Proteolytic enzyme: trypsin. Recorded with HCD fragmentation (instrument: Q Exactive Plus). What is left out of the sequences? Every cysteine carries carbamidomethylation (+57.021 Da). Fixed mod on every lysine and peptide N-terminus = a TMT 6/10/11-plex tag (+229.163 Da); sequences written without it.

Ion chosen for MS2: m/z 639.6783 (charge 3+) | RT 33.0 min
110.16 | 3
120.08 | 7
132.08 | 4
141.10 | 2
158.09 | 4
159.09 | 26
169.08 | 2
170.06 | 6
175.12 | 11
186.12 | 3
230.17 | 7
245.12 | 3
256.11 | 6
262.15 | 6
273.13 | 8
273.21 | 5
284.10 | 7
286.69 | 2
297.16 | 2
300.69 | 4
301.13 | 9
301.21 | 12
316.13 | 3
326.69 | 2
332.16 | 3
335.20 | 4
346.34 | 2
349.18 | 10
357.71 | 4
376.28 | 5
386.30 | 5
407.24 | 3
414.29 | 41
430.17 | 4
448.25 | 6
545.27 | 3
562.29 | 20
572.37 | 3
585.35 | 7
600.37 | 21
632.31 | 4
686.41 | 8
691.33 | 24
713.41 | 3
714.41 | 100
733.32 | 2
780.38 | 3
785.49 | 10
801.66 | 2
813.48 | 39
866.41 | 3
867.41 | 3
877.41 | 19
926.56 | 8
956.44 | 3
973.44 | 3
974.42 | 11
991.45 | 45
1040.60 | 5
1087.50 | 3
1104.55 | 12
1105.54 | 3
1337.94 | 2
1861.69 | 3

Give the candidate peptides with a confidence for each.
AIWNVINWENVSSR (confident, 99%)

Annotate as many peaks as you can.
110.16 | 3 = ?
120.08 | 7 = ?
132.08 | 4 = ?
141.10 | 2 = ?
158.09 | 4 = y1-NH3
159.09 | 26 = imm W
169.08 | 2 = ?
170.06 | 6 = ?
175.12 | 11 = y1
186.12 | 3 = ?
230.17 | 7 = intact tag
245.12 | 3 = y2-NH3
256.11 | 6 = ?
262.15 | 6 = y2
273.13 | 8 = y5-NH3++
273.21 | 5 = a1
284.10 | 7 = ?
286.69 | 2 = ?
297.16 | 2 = ?
300.69 | 4 = ?
301.13 | 9 = int(WN)
301.21 | 12 = b1
316.13 | 3 = int(WE)
326.69 | 2 = ?
332.16 | 3 = y3-NH3
335.20 | 4 = ?
346.34 | 2 = ?
349.18 | 10 = y3
357.71 | 4 = ?
376.28 | 5 = ?
386.30 | 5 = a2
407.24 | 3 = ?
414.29 | 41 = b2
430.17 | 4 = int(NWE)
448.25 | 6 = y4
545.27 | 3 = y5-NH3
562.29 | 20 = y5
572.37 | 3 = a3
585.35 | 7 = ?
600.37 | 21 = b3
632.31 | 4 = ?
686.41 | 8 = a4
691.33 | 24 = y6
713.41 | 3 = ?
714.41 | 100 = b4
733.32 | 2 = ?
780.38 | 3 = ?
785.49 | 10 = ?
801.66 | 2 = ?
813.48 | 39 = b5
866.41 | 3 = ?
867.41 | 3 = ?
877.41 | 19 = y7
926.56 | 8 = b6
956.44 | 3 = ?
973.44 | 3 = y8-H2O
974.42 | 11 = y8-NH3
991.45 | 45 = y8
1040.60 | 5 = b7
1087.50 | 3 = y9-NH3
1104.55 | 12 = y9
1105.54 | 3 = ?
1337.94 | 2 = ?
1861.69 | 3 = ?

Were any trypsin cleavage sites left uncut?
The peptide contains none.

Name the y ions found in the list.
y1, y2, y3, y4, y5, y6, y7, y8 and y9.

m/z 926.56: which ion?
The m/z 926.56 peak is b6, meaning the first 6 residues (AIWNVI), charge 1+.